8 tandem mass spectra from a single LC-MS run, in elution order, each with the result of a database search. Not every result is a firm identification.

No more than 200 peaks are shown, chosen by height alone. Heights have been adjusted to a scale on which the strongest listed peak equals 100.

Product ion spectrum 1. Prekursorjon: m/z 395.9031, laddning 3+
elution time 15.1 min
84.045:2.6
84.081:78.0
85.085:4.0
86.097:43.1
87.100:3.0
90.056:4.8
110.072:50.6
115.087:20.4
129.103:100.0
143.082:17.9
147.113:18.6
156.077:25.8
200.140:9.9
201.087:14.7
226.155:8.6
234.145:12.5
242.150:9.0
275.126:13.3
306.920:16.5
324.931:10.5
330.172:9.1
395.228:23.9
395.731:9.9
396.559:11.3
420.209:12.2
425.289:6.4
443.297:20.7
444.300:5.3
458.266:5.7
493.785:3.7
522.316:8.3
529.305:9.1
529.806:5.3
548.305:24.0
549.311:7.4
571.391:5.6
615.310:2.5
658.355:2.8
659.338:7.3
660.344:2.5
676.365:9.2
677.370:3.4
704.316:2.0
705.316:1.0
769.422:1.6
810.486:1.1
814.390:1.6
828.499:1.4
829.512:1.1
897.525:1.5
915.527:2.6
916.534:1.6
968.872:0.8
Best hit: KAASGEAKPKAK
Assignment confidence: strong
Chemical formula: C51H92N16O16
Explained intensity: 42%
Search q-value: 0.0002
Peak identities: immonium E-H2O = 84.045; immonium K-NH3 = 84.081; immonium K-NH3 M+1 = 85.085; y1-H2O = 129.103; y1 = 147.113; b2 = 200.140; y4-H2O = 425.289; y4 = 443.297; y4 M+1 = 444.300; y9²⁺ = 458.266; y10²⁺ = 493.785; y11²⁺ = 529.305; y11²⁺ M+1 = 529.806; y5 = 571.391; b7 = 615.310; y8-H2O = 810.486; y8 = 828.499; y9 = 915.527; y9 M+1 = 916.534

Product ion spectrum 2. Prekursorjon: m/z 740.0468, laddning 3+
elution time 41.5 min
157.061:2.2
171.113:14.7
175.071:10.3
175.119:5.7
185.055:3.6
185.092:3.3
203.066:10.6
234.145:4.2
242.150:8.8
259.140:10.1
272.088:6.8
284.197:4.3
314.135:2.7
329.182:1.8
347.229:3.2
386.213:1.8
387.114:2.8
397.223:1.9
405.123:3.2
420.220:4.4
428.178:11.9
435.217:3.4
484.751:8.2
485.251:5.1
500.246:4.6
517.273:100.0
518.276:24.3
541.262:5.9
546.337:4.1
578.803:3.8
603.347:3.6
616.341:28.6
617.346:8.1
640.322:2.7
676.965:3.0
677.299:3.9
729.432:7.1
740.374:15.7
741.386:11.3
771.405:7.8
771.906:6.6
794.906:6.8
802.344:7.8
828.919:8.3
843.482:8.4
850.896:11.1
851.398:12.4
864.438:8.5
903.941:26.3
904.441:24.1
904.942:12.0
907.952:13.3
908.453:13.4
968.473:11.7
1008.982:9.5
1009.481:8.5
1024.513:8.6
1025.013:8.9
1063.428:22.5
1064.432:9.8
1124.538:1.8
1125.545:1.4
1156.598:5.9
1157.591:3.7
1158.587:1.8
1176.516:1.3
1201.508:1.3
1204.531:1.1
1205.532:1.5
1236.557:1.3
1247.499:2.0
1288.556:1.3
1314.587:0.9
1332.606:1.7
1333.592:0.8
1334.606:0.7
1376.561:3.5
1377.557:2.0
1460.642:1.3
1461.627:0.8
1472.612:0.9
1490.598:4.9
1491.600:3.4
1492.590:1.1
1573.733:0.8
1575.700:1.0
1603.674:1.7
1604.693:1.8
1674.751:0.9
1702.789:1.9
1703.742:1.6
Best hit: AVLQSMSGRENATNGVQQLSK
Assignment confidence: strong
Chemical formula: C90H156N30O33S
Explained intensity: 18%
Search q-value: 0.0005
From protein: Chromodomain-helicase-DNA-binding protein 7 (Chd7, A2AJK6)
Peak identities: b2 = 171.113; y2 = 234.145; b3 = 284.197; y3 = 347.229; y5 = 603.347; y15²⁺ = 794.906; y17²⁺ = 903.941; y17²⁺ M+1 = 904.441; y17²⁺ M+2 = 904.942; y19²⁺ = 1024.513; y19²⁺ M+1 = 1025.013
Probably co-isolated: DSSDSADGRATPSENLVPSSAR, charge 3, m/z 740.34; its peaks: y1 = 175.119; b2 = 203.066; b4 = 405.123; y4 = 420.220; y5 = 517.273; y6 = 616.341; b11 = 1063.428; y11 = 1156.598; b14 = 1376.561; b15 = 1490.598; b16 = 1603.674

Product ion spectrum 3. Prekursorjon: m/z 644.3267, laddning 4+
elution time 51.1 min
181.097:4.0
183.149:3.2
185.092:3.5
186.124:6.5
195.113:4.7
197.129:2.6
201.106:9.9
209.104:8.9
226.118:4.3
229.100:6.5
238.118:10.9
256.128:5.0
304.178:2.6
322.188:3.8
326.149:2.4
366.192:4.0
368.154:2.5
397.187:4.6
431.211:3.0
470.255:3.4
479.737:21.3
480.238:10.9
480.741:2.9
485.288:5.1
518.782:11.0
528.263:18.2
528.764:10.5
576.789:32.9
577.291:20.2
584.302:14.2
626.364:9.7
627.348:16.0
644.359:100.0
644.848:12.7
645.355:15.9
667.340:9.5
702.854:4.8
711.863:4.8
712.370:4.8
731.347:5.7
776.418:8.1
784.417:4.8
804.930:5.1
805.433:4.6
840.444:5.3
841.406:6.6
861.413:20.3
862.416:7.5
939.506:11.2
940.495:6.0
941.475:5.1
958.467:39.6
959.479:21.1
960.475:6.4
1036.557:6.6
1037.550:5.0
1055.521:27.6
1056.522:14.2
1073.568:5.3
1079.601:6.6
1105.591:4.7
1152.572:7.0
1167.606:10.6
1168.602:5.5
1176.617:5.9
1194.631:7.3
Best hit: MPPAPSHPVGPVPSAPPPPEQMQTK
Assignment confidence: strong
Chemical formula: C115H180N30O33S2
Explained intensity: 53%
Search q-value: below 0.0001
From protein: SEC24 homolog B, COPII coat complex component (Sec24b, Q80ZX0)
Peak identities: int(PS) = 185.092; int(PP) = 195.113; int(PV) = 197.129; a2 = 201.106; b2 = 229.100; int(APS-H2O) = 238.118; int(APS) = 256.128; b4 = 397.187; y7²⁺ = 431.211; y8²⁺ = 479.737; y8²⁺ M+1 = 480.238; y8²⁺ M+2 = 480.741; y9²⁺ = 528.263; y9²⁺ M+1 = 528.764; y10²⁺ = 576.789; y10²⁺ M+1 = 577.291; b12²⁺ = 584.302; b14-H2O²⁺ = 667.340; b15-H2O²⁺ = 702.854; b15²⁺ = 711.863; b15²⁺ M+1 = 712.370; y7 = 861.413; y7 M+1 = 862.416; y8 = 958.467; y8 M+1 = 959.479; y8 M+2 = 960.475; y9 = 1055.521; y9 M+1 = 1056.522; y10 = 1152.572; b12 = 1167.606; b12 M+1 = 1168.602

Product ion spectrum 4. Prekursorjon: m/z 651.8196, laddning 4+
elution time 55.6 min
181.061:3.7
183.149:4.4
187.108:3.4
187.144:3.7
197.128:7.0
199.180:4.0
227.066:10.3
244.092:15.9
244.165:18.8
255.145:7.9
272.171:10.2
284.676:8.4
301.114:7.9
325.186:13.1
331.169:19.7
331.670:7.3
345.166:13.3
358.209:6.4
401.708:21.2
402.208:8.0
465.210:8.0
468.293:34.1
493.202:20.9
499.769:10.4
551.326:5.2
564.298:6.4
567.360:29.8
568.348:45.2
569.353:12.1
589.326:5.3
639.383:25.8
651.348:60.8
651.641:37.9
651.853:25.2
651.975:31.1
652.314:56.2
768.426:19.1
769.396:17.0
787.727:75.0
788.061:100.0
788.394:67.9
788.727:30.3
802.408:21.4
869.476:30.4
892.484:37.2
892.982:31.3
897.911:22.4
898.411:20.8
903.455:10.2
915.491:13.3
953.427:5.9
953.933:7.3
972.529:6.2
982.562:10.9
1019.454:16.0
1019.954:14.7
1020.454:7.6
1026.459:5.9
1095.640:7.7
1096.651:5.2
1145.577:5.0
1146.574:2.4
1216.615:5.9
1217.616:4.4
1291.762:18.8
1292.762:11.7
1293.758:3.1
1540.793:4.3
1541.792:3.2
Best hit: DQGGFGDRNEYGSRVGGGIDVPVPR
Assignment confidence: weak
Peak identities: b2-NH3 = 227.066; b2 = 244.092; y2-NH3 = 255.145; y2 = 272.171; b3 = 301.114; y4 = 468.293; y5 = 567.360; y23³⁺ = 787.727; y23³⁺ M+1 = 788.061; y23³⁺ M+2 = 788.394; y23³⁺ M+3 = 788.727; y9-NH3 = 892.484; b19-NH3²⁺ = 953.427; b19-NH3²⁺ M+1 = 953.933; b20²⁺ = 1019.454; b20²⁺ M+1 = 1019.954; b20²⁺ M+2 = 1020.454

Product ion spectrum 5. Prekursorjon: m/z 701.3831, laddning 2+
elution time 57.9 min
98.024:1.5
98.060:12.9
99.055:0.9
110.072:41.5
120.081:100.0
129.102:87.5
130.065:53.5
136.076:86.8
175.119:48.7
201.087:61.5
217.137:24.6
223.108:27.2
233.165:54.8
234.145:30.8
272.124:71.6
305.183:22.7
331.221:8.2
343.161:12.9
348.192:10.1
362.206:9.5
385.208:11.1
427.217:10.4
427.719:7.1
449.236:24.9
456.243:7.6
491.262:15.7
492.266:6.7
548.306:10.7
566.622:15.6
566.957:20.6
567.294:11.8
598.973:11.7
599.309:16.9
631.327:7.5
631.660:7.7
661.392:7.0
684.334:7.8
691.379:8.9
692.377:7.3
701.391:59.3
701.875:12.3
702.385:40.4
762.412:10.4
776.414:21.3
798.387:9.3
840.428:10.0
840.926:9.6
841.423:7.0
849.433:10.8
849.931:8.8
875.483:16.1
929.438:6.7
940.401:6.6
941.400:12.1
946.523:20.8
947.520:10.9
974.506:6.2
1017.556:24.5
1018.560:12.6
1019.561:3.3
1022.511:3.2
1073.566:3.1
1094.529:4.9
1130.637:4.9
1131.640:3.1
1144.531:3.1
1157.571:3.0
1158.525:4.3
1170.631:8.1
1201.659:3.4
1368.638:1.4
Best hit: AEALAAVDIVSQSK
Assignment confidence: very strong
Chemical formula: C60H104N16O22
Explained intensity: 33%
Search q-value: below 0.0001
From protein: POU domain, class 4, transcription factor 2 (Pou4f2, Q63934)
Peak identities: y1-H2O = 129.102; b2 = 201.087; y2 = 234.145; b3 = 272.124; y3 = 362.206; b4 = 385.208; y4 = 449.236; b5 = 456.243; y5 = 548.306; y6 = 661.392; y7 = 776.414; y8 = 875.483; y9 = 946.523; y9 M+1 = 947.520; y10 = 1017.556; y10 M+1 = 1018.560; y10 M+2 = 1019.561; y11 = 1130.637; y11 M+1 = 1131.640

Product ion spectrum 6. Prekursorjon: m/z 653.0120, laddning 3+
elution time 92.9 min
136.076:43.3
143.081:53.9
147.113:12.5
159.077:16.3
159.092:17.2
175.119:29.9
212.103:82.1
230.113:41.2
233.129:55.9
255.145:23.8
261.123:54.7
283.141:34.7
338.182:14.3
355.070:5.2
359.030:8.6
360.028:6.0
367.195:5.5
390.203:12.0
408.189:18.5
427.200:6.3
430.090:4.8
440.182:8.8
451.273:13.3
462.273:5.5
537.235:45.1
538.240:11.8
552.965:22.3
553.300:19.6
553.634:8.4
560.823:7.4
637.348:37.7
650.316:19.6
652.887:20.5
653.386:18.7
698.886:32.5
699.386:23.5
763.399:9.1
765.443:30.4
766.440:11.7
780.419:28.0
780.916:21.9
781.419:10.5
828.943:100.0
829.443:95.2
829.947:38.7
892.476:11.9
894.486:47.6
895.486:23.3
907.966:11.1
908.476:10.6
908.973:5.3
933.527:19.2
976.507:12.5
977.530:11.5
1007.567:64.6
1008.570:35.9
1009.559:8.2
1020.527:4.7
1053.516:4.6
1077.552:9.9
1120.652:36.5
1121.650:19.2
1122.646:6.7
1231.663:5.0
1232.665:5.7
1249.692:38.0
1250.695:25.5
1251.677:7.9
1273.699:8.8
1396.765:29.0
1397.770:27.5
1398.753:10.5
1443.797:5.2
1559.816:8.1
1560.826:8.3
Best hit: AASAPYFEILEKWIYR
Assignment confidence: very strong
Chemical formula: C95H137N21O24
Explained intensity: 83%
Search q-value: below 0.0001
From protein: Gamma-tubulin complex component 2 (Tubgcp2, Q921G8)
Peak identities: immonium Y = 136.076; b2 = 143.081; int(AS) = 159.077; immonium W = 159.092; y1 = 175.119; b3-H2O = 212.103; b3 = 230.113; int(PY-CO) = 233.129; int(PY) = 261.123; b4-H2O = 283.141; y2 = 338.182; int(FEI) = 390.203; int(PYF) = 408.189; int(YFE) = 440.182; y3 = 451.273; int(PYFE) = 537.235; int(PYFE) M+1 = 538.240; y8²⁺ = 560.823; y4 = 637.348; int(PYFEI) = 650.316; y10²⁺ = 698.886; y10²⁺ M+1 = 699.386; int(PYFEIL) = 763.399; y5 = 765.443; y5 M+1 = 766.440; y11²⁺ = 780.419; y11²⁺ M+1 = 780.916; y11²⁺ M+2 = 781.419; y12²⁺ = 828.943; y12²⁺ M+1 = 829.443; y12²⁺ M+2 = 829.947; y6 = 894.486; y6 M+1 = 895.486; y14²⁺ = 907.966; y14²⁺ M+1 = 908.476; y14²⁺ M+2 = 908.973; y7 = 1007.567; y7 M+1 = 1008.570; y8 = 1120.652; y8 M+1 = 1121.650; y8 M+2 = 1122.646; y9-NH3 = 1232.665; y9 = 1249.692; y9 M+1 = 1250.695; y10 = 1396.765; y10 M+1 = 1397.770; y11 = 1559.816; y11 M+1 = 1560.826

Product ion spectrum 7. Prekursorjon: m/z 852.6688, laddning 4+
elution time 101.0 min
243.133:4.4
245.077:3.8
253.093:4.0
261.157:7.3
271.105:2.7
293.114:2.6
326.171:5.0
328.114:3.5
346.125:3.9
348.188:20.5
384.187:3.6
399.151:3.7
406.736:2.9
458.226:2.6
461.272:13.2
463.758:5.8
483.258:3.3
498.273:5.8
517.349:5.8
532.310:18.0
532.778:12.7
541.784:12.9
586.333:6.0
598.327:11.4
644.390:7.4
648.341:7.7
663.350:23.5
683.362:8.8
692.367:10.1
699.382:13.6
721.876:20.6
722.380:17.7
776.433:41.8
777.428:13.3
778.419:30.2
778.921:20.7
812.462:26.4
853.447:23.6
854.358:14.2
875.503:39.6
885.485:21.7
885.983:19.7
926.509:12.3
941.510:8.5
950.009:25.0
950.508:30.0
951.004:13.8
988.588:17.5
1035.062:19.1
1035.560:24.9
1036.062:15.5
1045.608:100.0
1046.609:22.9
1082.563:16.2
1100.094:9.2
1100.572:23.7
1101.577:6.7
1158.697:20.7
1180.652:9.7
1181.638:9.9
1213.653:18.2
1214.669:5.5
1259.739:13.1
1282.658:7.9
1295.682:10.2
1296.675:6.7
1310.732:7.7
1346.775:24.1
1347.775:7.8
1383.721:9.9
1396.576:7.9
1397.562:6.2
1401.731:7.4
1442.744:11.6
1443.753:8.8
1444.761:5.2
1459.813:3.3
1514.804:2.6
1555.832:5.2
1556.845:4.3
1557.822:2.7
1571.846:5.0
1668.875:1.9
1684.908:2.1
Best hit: LVDETASESDYEGIETLLFDCGLFKDTLRK
Assignment confidence: strong
Chemical formula: C150H235N35O53S
Explained intensity: 32%
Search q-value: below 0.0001
Peak identities: int(DET-H2O) = 328.114; int(DET) = 346.125; y4 = 517.349; y11²⁺ = 648.341; y12²⁺ = 721.876; y12²⁺ M+1 = 722.380; y13²⁺ = 778.419; y13²⁺ M+1 = 778.921; y15²⁺ = 885.485; y15²⁺ M+1 = 885.983; y16²⁺ = 950.009; y16²⁺ M+1 = 950.508; y16²⁺ M+2 = 951.004; y18²⁺ = 1035.062; y18²⁺ M+1 = 1035.560; y18²⁺ M+2 = 1036.062; y10 = 1180.652; y11 = 1295.682; y11 M+1 = 1296.675; b13 = 1396.576; y12 = 1442.744; y12 M+1 = 1443.753; y12 M+2 = 1444.761; y13 = 1555.832; y13 M+1 = 1556.845

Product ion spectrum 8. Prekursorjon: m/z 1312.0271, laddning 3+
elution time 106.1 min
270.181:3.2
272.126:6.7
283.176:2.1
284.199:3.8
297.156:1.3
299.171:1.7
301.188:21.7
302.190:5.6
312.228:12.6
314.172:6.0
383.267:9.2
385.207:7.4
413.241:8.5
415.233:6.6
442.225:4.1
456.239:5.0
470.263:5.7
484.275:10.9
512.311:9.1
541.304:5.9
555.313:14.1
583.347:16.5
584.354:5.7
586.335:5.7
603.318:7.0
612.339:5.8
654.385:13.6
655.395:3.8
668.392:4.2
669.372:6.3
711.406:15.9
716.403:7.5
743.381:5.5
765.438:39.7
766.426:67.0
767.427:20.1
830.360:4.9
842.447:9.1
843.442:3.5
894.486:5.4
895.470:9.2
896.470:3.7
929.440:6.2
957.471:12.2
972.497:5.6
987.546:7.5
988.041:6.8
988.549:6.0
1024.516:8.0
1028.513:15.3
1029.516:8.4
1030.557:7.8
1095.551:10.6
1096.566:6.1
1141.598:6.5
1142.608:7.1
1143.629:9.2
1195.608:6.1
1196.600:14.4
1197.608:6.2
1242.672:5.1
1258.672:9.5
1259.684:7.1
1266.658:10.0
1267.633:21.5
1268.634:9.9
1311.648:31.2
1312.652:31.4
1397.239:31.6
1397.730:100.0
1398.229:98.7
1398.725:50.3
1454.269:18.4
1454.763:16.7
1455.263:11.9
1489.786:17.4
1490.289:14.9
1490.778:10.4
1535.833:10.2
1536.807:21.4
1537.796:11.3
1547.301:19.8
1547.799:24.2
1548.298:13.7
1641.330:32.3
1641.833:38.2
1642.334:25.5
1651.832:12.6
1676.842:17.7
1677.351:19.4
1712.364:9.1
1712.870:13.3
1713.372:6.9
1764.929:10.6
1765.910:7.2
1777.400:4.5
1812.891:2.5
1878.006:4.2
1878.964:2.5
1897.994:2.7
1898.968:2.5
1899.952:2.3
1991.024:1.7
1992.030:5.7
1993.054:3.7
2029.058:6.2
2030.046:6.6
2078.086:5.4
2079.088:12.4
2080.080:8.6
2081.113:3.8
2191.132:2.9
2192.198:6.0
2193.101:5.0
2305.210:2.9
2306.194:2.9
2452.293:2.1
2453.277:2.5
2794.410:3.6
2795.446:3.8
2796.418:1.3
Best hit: VVLAEAAGMDALPSSAFLLSNLLDAVVATAEEPPPKNGR
Assignment confidence: very strong
Chemical formula: C174H285N45O56S
Explained intensity: 40%
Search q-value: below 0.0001
From protein: E3 ubiquitin-protein ligase TRIM71 (Trim71, Q1PSW8)
Peak identities: int(AVV) = 270.181; int(AEA) = 272.126; int(VLA) = 284.199; b3 = 312.228; int(LAE) = 314.172; b4 = 383.267; int(LAEA) = 385.207; int(VLAE) = 413.241; b5 = 512.311; b6 = 583.347; b6 M+1 = 584.354; int(PSSAFL) = 603.318; b7 = 654.385; y6 = 668.392; b8 = 711.406; y7 = 765.438; b9 = 842.447; y8 = 894.486; b10 = 957.471; b11 = 1028.513; b11 M+1 = 1029.516; y20-H2O²⁺ = 1030.557; b12 = 1141.598; b12 M+1 = 1142.608; y22-H2O²⁺ = 1143.629; y11 = 1195.608; y12 = 1266.658; y27²⁺ = 1397.239; y27²⁺ M+1 = 1397.730; y27²⁺ M+2 = 1398.229; y27²⁺ M+3 = 1398.725; y15 = 1535.833; y20 = 2078.086; y20 M+1 = 2079.088; y20 M+2 = 2080.080; b25-H2O = 2452.293; b25-H2O M+1 = 2453.277

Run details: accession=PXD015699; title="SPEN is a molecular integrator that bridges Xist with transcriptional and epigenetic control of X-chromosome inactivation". The sample material stems from Mus musculus. The study asks how the Xist-binding protein SPEN mediates gene silencing during X-chromosome loss of activity in mouse embryos and embryonic stem cells. Proteomics after GFP-trap pull-down from nuclear extracts was used to identify protein partners of SPEN's SPOC domain. Recorded for this sample: material: nuclear extract; extract: GFP-trap immunoprecipitate. Proteins were subjected to digestion with trypsin. Instrument used: Q Exactive HF-X. Fragmentation used: HCD.